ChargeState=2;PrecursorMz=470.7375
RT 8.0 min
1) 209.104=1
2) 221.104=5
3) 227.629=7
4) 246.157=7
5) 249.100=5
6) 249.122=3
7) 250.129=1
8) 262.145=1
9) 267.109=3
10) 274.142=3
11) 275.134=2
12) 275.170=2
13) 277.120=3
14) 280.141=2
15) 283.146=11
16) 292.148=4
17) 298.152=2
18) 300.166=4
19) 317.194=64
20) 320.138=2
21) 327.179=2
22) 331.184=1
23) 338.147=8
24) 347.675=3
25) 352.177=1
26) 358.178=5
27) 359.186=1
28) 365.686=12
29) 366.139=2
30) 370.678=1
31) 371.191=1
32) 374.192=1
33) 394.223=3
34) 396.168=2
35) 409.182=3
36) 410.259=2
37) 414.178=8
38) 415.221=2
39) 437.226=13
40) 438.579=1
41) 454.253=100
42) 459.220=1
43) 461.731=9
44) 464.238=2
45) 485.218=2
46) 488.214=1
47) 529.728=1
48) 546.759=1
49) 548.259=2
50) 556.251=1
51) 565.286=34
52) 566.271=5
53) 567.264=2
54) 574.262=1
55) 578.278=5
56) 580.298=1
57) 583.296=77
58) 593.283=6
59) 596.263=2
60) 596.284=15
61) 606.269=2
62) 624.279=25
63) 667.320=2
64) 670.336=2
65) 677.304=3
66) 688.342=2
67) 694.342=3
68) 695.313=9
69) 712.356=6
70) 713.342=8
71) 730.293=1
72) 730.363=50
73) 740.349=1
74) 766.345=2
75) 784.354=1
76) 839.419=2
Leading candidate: [-18.0106]-EVFEHAAR 0.90
PTMs: cyclisation to pyroglutamate on the N-terminus | Formula: C42H61N13O12 | Mass error: +4.4 ppm | Intensity explained: 87% | Backbone bonds with an ion: 7 of 7 | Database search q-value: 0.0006
Labelled peaks: 209.104 internal-HA; 227.629 y4(2+); 246.157 y2; 249.100 internal-EH-H2O; 249.122 internal-FE-CO; 267.109 internal-EH; 277.120 internal-FE; 280.141 internal-HAA; 283.146 y5-H2O(2+); 292.148 y5(2+); 300.166 y3-NH3; 317.194 y3; 320.138 internal-EHA-H2O; 338.147 internal-EHA; 358.178 b3; 365.686 y6(2+); 396.168 internal-FEH-H2O; 409.182 internal-EHAA; 414.178 internal-FEH; 415.221 y7(2+); 437.226 y4-NH3; 454.253 y4; 461.731 prec-H2O(2+); 485.218 internal-FEHA; 565.286 y5-H2O; 566.271 y5-NH3; 583.296 y5; 596.284 a5; 606.269 b5-H2O; 624.279 b5; 667.320 a6; 677.304 b6-H2O; 695.313 b6; 712.356 y6-H2O; 713.342 y6-NH3; 730.363 y6; 766.345 b7

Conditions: Sample: Adineta vaga. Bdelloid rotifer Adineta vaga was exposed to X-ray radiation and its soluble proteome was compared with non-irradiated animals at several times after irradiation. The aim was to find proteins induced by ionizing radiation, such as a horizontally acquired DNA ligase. The protease here was trypsin. Mass spectrometer used: timsTOF Pro.